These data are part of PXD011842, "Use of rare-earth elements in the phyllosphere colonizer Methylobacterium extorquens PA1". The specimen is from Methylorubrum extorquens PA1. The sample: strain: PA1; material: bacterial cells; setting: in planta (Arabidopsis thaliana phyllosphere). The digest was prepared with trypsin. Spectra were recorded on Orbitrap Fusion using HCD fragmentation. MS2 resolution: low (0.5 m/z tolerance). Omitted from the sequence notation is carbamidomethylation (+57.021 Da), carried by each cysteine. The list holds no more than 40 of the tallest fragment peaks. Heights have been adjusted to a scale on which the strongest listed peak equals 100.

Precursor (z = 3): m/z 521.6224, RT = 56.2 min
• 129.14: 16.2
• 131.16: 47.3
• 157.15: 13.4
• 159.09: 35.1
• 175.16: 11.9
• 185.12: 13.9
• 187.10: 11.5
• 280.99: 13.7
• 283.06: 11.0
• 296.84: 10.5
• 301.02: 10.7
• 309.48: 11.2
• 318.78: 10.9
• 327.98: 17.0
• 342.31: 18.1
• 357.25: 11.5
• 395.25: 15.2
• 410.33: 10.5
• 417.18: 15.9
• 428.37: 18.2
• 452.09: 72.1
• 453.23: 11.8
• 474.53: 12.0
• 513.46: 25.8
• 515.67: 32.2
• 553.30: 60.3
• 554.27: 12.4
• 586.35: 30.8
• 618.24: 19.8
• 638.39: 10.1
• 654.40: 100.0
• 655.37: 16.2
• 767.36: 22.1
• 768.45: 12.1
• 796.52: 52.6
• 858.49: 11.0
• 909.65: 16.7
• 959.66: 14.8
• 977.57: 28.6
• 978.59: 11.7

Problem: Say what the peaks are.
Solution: {"y1 +R": 175.16, "y3 +YG": 395.25, "y4 +G": 452.09, "y5 +T": 553.30, "y6 +T": 654.40, "y6++": 327.98, "y7 +L": 767.36, "y9 +PL": 977.57, "b2 +SA": 159.09, "b6": 586.35, "b7++ +P": 342.31, "b8 +L": 796.52, "b9 +L": 909.65, "y1-H2O": 157.15, "a2": 131.16, "precursor-H2O+++": 515.67, "y4 13C": 453.23, "y5 13C": 554.27, "y6 13C": 655.37, "y7 13C": 768.45, "y9 13C": 978.59}

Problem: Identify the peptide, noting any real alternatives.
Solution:
  SAADKIPLLTTGYGR	0.99

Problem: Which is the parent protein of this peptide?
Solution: ABC transporter permease (BK022_09145, A0A1S1P1R1), residues 129 to 143 (shared; other genes: 1).

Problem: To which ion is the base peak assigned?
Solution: The peak at m/z 654.40 comes from y6, that is, the last 6 residues (TTGYGR), charge 1+.

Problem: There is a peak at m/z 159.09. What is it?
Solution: Peak m/z 159.09 -> b2: the first 2 residues (SA), charge 1+.